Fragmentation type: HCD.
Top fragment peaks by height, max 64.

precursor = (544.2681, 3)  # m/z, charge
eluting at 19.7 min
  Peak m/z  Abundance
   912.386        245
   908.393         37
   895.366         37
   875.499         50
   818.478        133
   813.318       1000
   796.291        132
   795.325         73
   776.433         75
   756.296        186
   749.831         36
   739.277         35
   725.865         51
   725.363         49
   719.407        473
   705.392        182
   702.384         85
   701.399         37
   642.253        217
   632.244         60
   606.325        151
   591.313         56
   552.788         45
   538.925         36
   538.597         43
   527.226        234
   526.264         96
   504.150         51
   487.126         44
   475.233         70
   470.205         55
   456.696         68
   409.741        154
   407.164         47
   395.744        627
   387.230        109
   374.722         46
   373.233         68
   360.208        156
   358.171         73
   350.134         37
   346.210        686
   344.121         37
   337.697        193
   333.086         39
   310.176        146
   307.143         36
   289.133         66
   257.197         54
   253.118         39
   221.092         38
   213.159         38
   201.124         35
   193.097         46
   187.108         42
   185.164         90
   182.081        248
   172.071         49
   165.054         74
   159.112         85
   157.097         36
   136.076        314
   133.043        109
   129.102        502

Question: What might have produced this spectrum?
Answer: KKEGYLVGNDGCKYG
Est. probability: 99%

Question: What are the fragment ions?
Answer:
813.318	y8
129.102	b2++
719.407	b6
136.076	imm. Y
912.386	y9
527.226	y5
642.253	y6
756.296	y7
360.208	b6++
409.741	b7++
606.325	b5
818.478	b7
796.291	y8-NH3
185.164	internal-LV-CO
702.384	b6-NH3
456.696	y9++
289.133	internal-GCK
470.205	y4
257.197	b2
875.499	b8
172.071	internal-GN
407.164	y8++
552.788	b10++
538.597	precursor-NH3+++
221.092	y2-H2O
213.159	internal-LV
350.134	internal-EGY
701.399	b6-H2O
895.366	y9-NH3
344.121	internal-GNDG
157.097	internal-VG
739.277	y7-NH3